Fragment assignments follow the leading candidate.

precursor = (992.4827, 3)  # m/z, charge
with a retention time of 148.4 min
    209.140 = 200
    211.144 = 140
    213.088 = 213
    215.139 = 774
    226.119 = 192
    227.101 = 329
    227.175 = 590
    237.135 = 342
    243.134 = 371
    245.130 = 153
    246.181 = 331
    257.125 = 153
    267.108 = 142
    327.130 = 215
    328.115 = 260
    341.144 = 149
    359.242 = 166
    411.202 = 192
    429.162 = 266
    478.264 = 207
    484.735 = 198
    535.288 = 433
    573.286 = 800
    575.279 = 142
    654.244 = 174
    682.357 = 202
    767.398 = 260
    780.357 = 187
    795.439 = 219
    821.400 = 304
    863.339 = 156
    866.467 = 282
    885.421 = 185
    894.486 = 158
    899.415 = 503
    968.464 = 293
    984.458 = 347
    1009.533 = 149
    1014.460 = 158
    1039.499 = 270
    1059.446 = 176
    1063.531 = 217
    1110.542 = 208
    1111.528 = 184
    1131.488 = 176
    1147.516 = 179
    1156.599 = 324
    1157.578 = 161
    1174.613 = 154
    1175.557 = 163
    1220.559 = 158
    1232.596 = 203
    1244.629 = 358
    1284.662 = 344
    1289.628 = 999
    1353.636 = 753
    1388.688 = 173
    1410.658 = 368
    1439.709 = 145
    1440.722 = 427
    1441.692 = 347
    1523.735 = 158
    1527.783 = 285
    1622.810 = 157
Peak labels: 359.242 [y3] | 885.421 [y7] | 1014.460 [y8] | 1353.636 [y11] | 237.135 [b2] | 821.400 [b7] | 411.202 [b7++] | 968.464 [b8] | 484.735 [b8++] | 1039.499 [b9] | 1110.542 [b10] | 1410.658 [b13] | 1523.735 [b14] | 1622.810 [b15] | 209.140 [a2] | 257.125 [int. AAN] | 341.144 [int. PEN]
Proposed peptide: HVPENPFFAANADIVPELETYM[Oxidation]DALR [fairly confident]
PTMs: oxidation on M22
Calculated mass: 2974.4171 Da
Explained intensity: 24%
Protein's organism: Cupriavidus metallidurans
Order taken from the database: H1-V2, P3-F7, N11-D13, P16-L18, T20-D23, A24-R26

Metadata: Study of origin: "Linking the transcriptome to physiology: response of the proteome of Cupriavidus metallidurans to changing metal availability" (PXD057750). Sample organism: Cupriavidus metallidurans CH34. Sample conditions: medium: Tris-buffered mineral salt medium with sodium gluconate. For digestion, trypsin was used. The fragmentation method was HCD, and the measurements were made on Orbitrap Exploris 480.